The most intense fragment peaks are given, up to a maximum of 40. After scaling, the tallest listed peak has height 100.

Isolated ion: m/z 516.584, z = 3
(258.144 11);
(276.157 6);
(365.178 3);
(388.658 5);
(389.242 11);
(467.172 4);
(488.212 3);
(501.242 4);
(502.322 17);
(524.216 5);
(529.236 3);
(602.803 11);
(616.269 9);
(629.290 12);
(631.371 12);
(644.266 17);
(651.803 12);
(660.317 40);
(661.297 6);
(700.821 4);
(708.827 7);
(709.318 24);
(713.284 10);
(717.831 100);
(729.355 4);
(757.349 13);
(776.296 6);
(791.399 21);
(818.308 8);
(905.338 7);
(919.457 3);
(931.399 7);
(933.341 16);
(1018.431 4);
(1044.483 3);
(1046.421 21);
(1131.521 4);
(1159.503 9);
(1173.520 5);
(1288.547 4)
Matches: {"LDDREQC(+57.02)Q(+0.98)LIEK": "99%"}
PTMs: carbamidomethylation on C7 and deamidation on Q8
Theoretical neutral mass: 1546.7297 Da
Bond coverage: 9 of 11
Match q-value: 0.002
Neutral mass: 1546.730 Da
Identified fragments: 276.157 y2 | 389.242 y3 | 502.322 y4 | 631.371 y5 | 791.399 y6 | 919.457 y7 | 602.803 y9^2 | 660.317 y10^2 | 717.831 y11^2 | 629.290 b5 | 757.349 b6 | 1046.421 b8 | 1159.503 b9 | 258.144 y2-H2O | 651.803 y10-NH3^2 | 708.827 y11-H2O^2 | 709.318 y11-NH3^2 | 729.355 a6 | 1018.431 a8 | 529.236 int(DREQ)

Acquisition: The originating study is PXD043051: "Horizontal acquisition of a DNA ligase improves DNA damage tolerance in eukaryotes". The sample under study is from Adineta vaga. Recorded for this sample: material: whole animal soluble protein extract. Protease for the digest: trypsin. Spectrometer: timsTOF Pro.